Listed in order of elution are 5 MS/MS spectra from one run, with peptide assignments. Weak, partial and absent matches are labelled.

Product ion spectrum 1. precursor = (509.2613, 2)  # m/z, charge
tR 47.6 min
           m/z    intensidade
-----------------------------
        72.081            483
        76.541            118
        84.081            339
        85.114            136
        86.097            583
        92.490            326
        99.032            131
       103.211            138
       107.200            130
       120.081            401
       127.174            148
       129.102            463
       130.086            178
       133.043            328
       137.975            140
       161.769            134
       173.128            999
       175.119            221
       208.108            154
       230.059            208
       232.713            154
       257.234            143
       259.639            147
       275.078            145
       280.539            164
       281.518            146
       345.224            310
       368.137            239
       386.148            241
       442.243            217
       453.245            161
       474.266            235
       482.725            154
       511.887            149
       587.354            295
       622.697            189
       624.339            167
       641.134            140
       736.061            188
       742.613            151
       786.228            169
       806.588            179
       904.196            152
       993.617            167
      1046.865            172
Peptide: C[Carbamidomethyl]NGVLEGIR, favoured, 80%
Ions assigned: {"y(1)": 175.119, "y(3)": 345.224, "y(4)": 474.266, "y(5)": 587.354, "b(2)": 275.078, "a(1)": 133.043, "imm(V)": 72.081, "imm(L/I)": 86.097}

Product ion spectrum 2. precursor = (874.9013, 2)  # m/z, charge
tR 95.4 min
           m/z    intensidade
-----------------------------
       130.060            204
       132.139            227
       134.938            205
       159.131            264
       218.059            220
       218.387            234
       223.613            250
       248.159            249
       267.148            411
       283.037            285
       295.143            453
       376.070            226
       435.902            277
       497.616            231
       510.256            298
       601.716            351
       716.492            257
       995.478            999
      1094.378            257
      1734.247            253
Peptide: FFGC[Carbamidomethyl]ELGAQTQFDTK, probable, 90%
Ions assigned: {"y(2)": 248.159, "y(4)": 510.256, "y(9)": 995.478, "b(2)": 295.143, "a(2)": 267.148}

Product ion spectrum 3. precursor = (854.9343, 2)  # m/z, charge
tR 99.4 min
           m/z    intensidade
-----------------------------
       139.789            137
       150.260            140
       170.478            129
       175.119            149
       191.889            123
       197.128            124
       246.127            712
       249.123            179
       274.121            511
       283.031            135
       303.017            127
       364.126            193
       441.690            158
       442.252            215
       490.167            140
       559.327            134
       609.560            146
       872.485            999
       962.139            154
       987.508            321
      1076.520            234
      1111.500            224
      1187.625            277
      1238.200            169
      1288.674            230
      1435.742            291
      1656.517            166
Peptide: C[Carbamidomethyl]IFTTVDPETGVITR, probable, 90%
Ions assigned: {"y(1)": 175.119, "y(8)": 872.485, "y(9)": 987.508, "y(11)": 1187.625, "y(12)": 1288.674, "y(13)": 1435.742, "b(2)": 274.121, "a(2)": 246.127, "int FT": 249.123}

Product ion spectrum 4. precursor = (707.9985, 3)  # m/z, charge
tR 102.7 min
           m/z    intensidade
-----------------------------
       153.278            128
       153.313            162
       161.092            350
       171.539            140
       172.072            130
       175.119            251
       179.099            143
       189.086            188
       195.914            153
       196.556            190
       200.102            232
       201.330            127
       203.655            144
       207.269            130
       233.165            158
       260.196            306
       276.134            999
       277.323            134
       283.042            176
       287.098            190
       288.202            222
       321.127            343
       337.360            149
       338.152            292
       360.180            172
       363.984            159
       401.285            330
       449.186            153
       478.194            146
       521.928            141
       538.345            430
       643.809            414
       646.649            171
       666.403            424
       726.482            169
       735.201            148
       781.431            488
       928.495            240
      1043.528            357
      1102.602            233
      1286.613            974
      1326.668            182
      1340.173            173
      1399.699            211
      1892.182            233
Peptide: STNGDTFLGGEDFDQHLLR, secure, 99%
Ions assigned: {"y(1)": 175.119, "y(2)": 288.202, "y(3)": 401.285, "y(4)": 538.345, "y(5)": 666.403, "y(6)": 781.431, "y(7)": 928.495, "y(8)": 1043.528, "y(11)": 1286.613, "y(11)^2+": 643.809, "y(12)": 1399.699, "b(2)": 189.086, "a(2)": 161.092, "int NG": 172.072, "int NGD": 287.098}

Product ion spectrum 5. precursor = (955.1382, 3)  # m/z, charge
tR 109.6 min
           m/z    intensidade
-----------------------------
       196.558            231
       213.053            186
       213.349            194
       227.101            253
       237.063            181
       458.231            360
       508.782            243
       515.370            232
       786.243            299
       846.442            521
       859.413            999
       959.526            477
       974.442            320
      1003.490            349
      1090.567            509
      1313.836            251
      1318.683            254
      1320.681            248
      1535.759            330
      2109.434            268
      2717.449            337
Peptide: SRVDFLQLMIDSQNNKDPSGVEQDK, probable, 90%
Ions assigned: {"y(8)": 859.413, "y(9)": 974.442, "b(4)": 458.231, "b(7)": 846.442, "b(8)": 959.526, "b(9)": 1090.567, "b(11)": 1318.683}

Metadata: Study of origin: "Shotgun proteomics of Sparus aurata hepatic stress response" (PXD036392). Sample organism: Sparus aurata. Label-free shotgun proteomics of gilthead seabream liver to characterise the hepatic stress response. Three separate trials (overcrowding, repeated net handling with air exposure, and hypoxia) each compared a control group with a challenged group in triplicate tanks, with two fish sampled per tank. Liver proteins extracted in urea/thiourea/CHAPS, cleaned up, SP3 digestion with Trypsin/LysC; 500 ng peptides on nanoLC (50 cm C18 EASY-Spray) coupled to Q Exactive, positive-mode DDA top-10 HCD, label-free. Protein cleavage by trypsin. The experiment used Q Exactive as its mass spectrometer.